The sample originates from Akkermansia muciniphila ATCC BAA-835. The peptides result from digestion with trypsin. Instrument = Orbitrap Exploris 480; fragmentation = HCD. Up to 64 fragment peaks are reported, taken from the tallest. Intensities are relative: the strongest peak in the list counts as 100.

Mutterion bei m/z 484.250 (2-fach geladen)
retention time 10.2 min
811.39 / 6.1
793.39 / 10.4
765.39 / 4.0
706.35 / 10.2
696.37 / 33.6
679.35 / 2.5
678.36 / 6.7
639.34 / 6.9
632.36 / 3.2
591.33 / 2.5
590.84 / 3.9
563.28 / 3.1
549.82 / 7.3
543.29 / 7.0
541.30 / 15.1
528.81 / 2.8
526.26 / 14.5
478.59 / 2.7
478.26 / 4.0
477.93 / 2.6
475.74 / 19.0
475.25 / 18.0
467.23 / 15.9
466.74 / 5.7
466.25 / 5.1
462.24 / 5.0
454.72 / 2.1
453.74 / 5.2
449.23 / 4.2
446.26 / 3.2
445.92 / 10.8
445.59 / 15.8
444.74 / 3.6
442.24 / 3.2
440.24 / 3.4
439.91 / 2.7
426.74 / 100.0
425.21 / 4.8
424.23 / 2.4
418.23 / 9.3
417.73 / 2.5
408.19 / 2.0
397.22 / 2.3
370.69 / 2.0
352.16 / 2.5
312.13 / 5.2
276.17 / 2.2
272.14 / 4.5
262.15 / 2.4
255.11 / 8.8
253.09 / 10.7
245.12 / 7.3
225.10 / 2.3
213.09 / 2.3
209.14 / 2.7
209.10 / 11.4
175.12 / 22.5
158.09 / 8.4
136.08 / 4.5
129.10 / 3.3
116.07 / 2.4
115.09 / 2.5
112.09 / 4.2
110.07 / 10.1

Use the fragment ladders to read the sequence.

The precursor sits at m/z 484.250 with charge 2+, so the neutral mass is 966.485 Da.

y series from the C-terminal end, starting value H2O + H+ (19.018):
y1 175.12: +156.10 = R
y2 262.15: +87.03 = S
y3 425.21: +163.06 = Y
y4 526.26: +101.05 = T
y5 639.34: +113.08 = L/I
y6 696.37: +57.03 = G
How far from the last y ion to MH+? 271.12 = a gap that could be D + R

In the b series, reading runs from the N-terminus and begins at a proton (1.007):
b2 272.14: +271.13 = a gap that could be D + R
b4 442.24: +170.10 = a gap that could be A + V, or G + L/I
b5 543.29: +101.05 = T
b6 706.35: +163.06 = Y
b7 793.39: +87.04 = S
Between the last b ion and the whole peptide (MH+ - H2O): 156.09 = R

Together the steps give [271.13 Da]GLTYSR, with each open stretch written as its mass. L = Leu or Ile.

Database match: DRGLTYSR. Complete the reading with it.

The gap of 271.13 is DR, calculated 271.128.
The whole peptide comes to 966.488 Da, against 966.485 measured.

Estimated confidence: 99%
Peak annotations: 112.09 imm R-NH3; 136.08 imm Y; 158.09 y1-NH3; 175.12 y1; 245.12 y2-NH3; 255.11 b2-NH3; 262.15 y2; 272.14 b2; 312.13 b3-NH3; 408.19 y3-NH3; 417.73 y7-H2O²⁺; 418.23 y7-NH3²⁺; 424.23 b4-H2O; 425.21 y3; 426.74 y7²⁺; 442.24 b4; 475.25 p-H2O²⁺; 475.74 p-NH3²⁺; 526.26 y4; 543.29 b5; 639.34 y5; 678.36 y6-H2O; 696.37 y6; 706.35 b6; 765.39 a7; 793.39 b7